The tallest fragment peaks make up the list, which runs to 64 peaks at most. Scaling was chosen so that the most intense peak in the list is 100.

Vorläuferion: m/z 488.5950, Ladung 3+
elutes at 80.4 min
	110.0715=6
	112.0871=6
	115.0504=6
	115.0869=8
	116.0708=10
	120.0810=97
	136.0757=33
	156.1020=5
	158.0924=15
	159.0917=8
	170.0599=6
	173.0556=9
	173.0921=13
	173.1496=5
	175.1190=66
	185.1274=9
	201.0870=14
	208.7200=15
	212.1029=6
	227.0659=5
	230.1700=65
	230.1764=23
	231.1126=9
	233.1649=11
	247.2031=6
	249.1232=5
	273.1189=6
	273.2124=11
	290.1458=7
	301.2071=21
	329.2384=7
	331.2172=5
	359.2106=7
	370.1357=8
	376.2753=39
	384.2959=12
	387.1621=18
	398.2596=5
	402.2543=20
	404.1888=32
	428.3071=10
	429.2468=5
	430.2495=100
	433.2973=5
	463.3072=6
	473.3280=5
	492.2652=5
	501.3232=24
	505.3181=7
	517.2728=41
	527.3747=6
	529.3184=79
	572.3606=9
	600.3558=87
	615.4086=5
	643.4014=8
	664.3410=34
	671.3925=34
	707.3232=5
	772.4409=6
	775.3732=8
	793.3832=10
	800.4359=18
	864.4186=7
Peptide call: (+229.16)-AEVAAEFLNDR
Estimated confidence: 99%
PTMs: a TMT 6/10/11-plex tag on the N-terminus; Calculated monoisotopic mass: 1462.7619 Da; Error: +0.9 ppm; Protein's organism: Homo sapiens; Precursor neutral mass: 1462.763 Da
Fragment annotation: y1 +R 175.12 | y2 +D 290.15 | y3 +N 404.19 | y4 +L 517.27 | y5 +F 664.34 | y6 +E 793.38 | y7 +A 864.42 | b1 +(+229.16)-A 301.21 | b2 +E 430.25 | b3 +V 529.32 | b4 +A 600.36 | b5 +A 671.39 | b6 +E 800.44 | y1-NH3 158.09 | y2-NH3 273.12 | y3-NH3 387.16 | y6-H2O 775.37 | a1 273.21 | a2 402.25 | a3 501.32 | a4 572.36 | a5 643.40 | a6 772.44 | internal AE-CO 173.09 | internal AE 201.09 | R-NH3 immonium 112.09 | F immonium 120.08 | tag ion 230.17

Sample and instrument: Source species: Homo sapiens. Recorded for this sample: run type: fraction series; material: cells; fraction: 3. Proteins were cut into peptides with trypsin. These are HCD spectra acquired on Q Exactive HF.